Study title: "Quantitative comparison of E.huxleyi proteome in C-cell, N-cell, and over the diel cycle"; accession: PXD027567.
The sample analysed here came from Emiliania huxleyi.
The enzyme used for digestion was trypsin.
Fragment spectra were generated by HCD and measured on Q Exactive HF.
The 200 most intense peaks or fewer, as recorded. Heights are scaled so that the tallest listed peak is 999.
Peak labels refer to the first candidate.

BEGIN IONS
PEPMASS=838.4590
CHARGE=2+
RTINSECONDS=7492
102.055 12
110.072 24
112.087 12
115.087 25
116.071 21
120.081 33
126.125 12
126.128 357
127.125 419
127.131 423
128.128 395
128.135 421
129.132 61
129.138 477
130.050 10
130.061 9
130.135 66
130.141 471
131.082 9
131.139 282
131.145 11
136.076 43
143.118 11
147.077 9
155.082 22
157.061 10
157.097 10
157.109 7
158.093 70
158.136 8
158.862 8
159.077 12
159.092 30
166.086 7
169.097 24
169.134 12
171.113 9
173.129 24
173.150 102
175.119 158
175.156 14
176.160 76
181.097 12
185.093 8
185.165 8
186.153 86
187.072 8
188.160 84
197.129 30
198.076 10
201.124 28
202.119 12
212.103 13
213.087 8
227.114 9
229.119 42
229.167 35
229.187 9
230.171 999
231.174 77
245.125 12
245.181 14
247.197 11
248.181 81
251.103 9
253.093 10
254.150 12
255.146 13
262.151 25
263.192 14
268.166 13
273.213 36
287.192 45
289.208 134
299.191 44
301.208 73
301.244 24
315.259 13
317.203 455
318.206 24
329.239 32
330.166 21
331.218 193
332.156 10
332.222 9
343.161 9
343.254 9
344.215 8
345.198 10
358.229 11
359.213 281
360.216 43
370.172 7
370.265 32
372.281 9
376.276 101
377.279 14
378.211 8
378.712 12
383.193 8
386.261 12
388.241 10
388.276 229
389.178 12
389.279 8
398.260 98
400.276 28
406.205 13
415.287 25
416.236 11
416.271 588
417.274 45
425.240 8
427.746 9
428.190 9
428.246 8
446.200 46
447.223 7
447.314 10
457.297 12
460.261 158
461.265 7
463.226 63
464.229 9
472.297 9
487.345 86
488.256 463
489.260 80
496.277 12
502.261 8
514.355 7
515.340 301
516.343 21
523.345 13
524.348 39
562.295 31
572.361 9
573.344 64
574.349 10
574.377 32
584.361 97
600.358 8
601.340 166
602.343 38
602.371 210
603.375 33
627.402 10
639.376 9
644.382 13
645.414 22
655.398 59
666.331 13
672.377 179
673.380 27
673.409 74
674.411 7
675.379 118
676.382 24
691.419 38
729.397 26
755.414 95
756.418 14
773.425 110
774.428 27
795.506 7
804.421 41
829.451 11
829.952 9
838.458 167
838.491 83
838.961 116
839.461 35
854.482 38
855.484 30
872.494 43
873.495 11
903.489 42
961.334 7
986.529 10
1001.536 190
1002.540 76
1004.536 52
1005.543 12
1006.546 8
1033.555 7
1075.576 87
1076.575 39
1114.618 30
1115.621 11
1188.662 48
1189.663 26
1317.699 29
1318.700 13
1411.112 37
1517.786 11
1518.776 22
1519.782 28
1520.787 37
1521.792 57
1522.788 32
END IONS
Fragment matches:
- 175.119: y1
- 262.151: y2
- 406.205: y4
- 463.226: y5
- 562.295: y6
- 675.379: y7
- 804.421: y8
- 903.489: y9
- 1004.536: y10
- 1075.576: y11
- 1188.662: y12
- 1317.699: y13
- 359.213: b1
- 488.256: b2
- 601.340: b3
- 672.377: b4
- 773.425: b5
- 872.494: b6
- 1001.536: b7
- 1114.618: b8
- 157.109: y1-H2O
- 158.093: y1-NH3
- 245.125: y2-NH3
- 332.156: y3-NH3
- 389.178: y4-NH3
- 446.200: y5-NH3
- 986.529: y10-H2O
- 755.414: b5-H2O
- 854.482: b6-H2O
- 331.218: a1
- 460.261: a2
- 573.344: a3
- 644.382: a4
- 829.451: p-H2O++
- 838.458: p++
- 330.166: int. TVE
- 102.055: E immonium
- 112.087: R-NH3 immonium
- 230.171: cleaved tag
- 126.125: reporter ion
- 126.128: reporter ion
- 127.125: reporter ion
- 127.131: reporter ion
- 128.128: reporter ion
- 128.135: reporter ion
- 129.132: reporter ion
- 129.138: reporter ion
- 130.135: reporter ion
- 130.141: reporter ion
- 131.139: reporter ion
- 131.145: reporter ion
- 231.174: cleaved tag 13C
- 332.222: a1 13C
- 360.216: b1 13C
- 461.265: a2 13C
- 464.229: y5 13C
- 489.260: b2 13C
- 574.349: a3 13C
- 602.343: b3 13C
- 673.380: b4 13C
- 676.382: y7 13C
- 756.418: b5-H2O 13C
- 774.428: b5 13C
- 829.952: p-H2O++ 13C
- 838.961: p++ 13C
- 839.461: p++ 13C2
- 855.484: b6-H2O 13C
- 873.495: b6 13C
- 1002.540: b7 13C
- 1005.543: y10 13C
- 1006.546: y10 13C2
- 1076.575: y11 13C
- 1115.621: b8 13C
- 1189.663: y12 13C
- 1318.700: y13 13C
Matches:
* (+229.16)-EEIATVEIVGGSSR	99%
Molecular formula: C68[13C]4H123N18[15N]O26 | Monoisotopic mass: 1674.8991 Da | Precursor error: +2.6 ppm | Matched intensity: 63% | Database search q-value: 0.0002 | Measured neutral mass: 1674.903 Da